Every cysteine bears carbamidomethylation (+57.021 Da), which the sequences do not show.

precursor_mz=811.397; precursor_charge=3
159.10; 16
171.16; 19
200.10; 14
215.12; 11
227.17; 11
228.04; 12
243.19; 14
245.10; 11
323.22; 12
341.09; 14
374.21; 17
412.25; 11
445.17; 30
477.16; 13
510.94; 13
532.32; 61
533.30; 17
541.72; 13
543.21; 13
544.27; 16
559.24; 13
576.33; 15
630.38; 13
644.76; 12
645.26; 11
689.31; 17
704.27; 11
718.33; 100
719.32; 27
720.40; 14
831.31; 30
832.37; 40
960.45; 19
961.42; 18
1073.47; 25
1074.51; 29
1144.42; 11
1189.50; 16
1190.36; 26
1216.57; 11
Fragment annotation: 374.21 = y4, 445.17 = y5 +A, 532.32 = y6 +S, 718.33 = y7 +W, 831.31 = y8 +L, 960.45 = y9 +E, 1073.47 = y10 +L, 245.10 = b2 +ML, 559.24 = b5 +QAD, 832.37 = b8 +GES, 1074.51 = b10 +LE, 1189.50 = b11 +D, 644.76 = b12(2+) +V, 215.12 = y2-NH3, 227.17 = b2-H2O, 159.10 = imm W, 533.30 = y6 iso1, 719.32 = y7 iso1
Leading candidate: MLQADGESLEDVALELWSAAAGR, 99%
Monoisotopic mass: 2431.1689 Da | Explained intensity: 61% | Bonds covered: 13 of 22 | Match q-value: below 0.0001 | Source protein: D-alanine--D-alanine ligase (Tery_2970, Q110E6) | Position in protein: 327-349 | Protein's organism: Trichodesmium erythraeum | Measured neutral mass: 2431.169 Da | Residues whose order the peaks leave open: M1-L2, Q3-D5, G6-S8, L9-E10, A20-R23

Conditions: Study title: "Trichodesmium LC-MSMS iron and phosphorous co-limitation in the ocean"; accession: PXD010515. Species sampled: Trichodesmium erythraeum IMS101. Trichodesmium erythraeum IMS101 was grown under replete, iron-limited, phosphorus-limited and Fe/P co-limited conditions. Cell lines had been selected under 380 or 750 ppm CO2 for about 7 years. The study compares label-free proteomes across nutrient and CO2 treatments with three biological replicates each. Protein digestion was performed with trypsin. Instrument | Orbitrap Fusion. Low-resolution MS/MS; allow 0.5 m/z on fragment masses.